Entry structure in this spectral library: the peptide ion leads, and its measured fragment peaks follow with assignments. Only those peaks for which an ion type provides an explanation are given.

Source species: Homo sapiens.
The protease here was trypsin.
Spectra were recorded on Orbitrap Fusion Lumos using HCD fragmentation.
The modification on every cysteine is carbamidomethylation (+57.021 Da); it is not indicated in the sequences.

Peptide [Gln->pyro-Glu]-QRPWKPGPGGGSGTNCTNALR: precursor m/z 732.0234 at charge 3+
{726.3522, 100} [precursor-NH3+++]
{758.3519, 98} [y16++]
{679.3664, 86} [b5]
{175.1185, 63} [y1]
{268.1401, 62} [b2]
{963.9625, 48} [y19++]
{681.3152, 37} [y14++]
{848.4045, 31} [y7]
{701.3173, 27} [y15-NH3++]
{574.3301, 26} [y5]
{1515.7056, 25} [y16]
{734.3632, 25} [y6]
{833.4407, 25} [b7]
{1207.5525, 19} [y12]
{594.7987, 17} [b12++]
{417.2223, 17} [b7++]
Probability: 99%

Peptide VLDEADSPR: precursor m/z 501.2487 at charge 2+
{789.3362, 100} [y7]
{185.1646, 50} [a2]
{674.3101, 23} [y6]
{902.4197, 20} [y8]
{185.0919, 18} [internal SP]
{545.2673, 16} [y5]
{213.1596, 15} [b2]
{359.2034, 14} [y3]
{474.2301, 10} [y4]
{175.1188, 7} [y1]
{272.1711, 5} [y2]
{328.1863, 4} [b3]
{245.0766, 4} [internal DE]
{229.1181, 3} [internal LD]
{771.3251, 3} [y7-H2O]
{255.1450, 3} [y2-NH3]
{656.3000, 2} [y6-H2O]
{316.1137, 2} [internal DEA]
{157.0968, 2} [internal SP-CO]
{217.0814, 2} [internal DE-CO]
{772.3107, 2} [y7-NH3]
{358.1602, 1} [internal LDE]
{451.7126, 1} [y8++]
{457.2278, 1} [b4]
{329.1445, 1} [y6-NH3++]
{201.1232, 1} [internal LD-CO]
Probability: 99%